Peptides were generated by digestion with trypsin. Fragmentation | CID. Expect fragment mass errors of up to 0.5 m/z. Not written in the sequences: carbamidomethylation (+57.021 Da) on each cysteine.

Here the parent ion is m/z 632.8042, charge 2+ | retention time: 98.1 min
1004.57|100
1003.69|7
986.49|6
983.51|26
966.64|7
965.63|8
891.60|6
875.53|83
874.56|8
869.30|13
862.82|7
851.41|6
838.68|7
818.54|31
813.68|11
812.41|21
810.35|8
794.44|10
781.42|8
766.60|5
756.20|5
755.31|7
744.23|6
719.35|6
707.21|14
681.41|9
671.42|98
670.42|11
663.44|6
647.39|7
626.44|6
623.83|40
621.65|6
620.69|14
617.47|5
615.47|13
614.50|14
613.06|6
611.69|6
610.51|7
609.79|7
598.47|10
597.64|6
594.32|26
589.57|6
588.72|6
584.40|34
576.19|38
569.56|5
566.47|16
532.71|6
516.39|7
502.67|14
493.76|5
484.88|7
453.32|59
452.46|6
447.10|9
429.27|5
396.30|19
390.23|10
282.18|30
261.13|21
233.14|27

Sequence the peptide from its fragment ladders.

The neutral mass of the precursor (m/z 632.8042, 2+) is 1263.594 Da.

The y ions, taken from the C-terminus, build up from water plus a proton (19.018):
y ion 282.18: +263.16 = a gap that this step does not resolve
y ion 396.30: +114.12 = N
y ion 453.32: +57.02 = G
y ion 584.40: +131.08 = M
y ion 671.42: +87.02 = S
y ion 818.54: +147.12 = F
y ion 875.53: +56.99 = G
y ion 1004.57: +129.04 = E
Final y -> MH+: 260.03 = perhaps E + M, or F + L/I, or L/I + M(+15.99), or P + Y (order unknown)

b ladder as read from the N-terminus, with a proton (1.007) as the base:
b2 261.13: +260.12 = perhaps E + M, or F + L/I, or L/I + M(+15.99), or P + Y (order unknown)
b3 390.23: +129.10 = E
b4 447.10: +56.87 = G
b5 594.32: +147.22 = F
b6 681.41: +87.09 = S
b7 812.41: +131.00 = M
b8 869.30: +56.89 = G
b9 983.51: +114.21 = N
Step from the final b ion to the whole peptide (MH+ - H2O): 263.08 = a gap that this step does not resolve

Together the steps give [260.12]EGFSMGN[263.16], with each open stretch written as its mass.

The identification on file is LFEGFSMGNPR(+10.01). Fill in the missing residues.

LF accounts for the 260.12 gap (calc. 260.152).
PR(+10.01) accounts for the 263.16 gap (calc. 263.162).
Calculated mass 1263.595 Da; observed 1263.594 Da.

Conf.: 0.99
Ion assignments: 233.14 = a2, 261.13 = b2, 282.18 = y2, 390.23 = b3, 396.30 = y3, 429.27 = b4-H2O, 447.10 = b4, 453.32 = y4, 502.67 = y9++, 584.40 = y5, 594.32 = b5, 623.83 = precursor-H2O++, 663.44 = b6-H2O, 671.42 = y6, 681.41 = b6, 794.44 = b7-H2O, 812.41 = b7, 818.54 = y7, 851.41 = b8-H2O, 869.30 = b8, 875.53 = y8, 965.63 = b9-H2O, 983.51 = b9, 986.49 = y9-H2O, 1004.57 = y9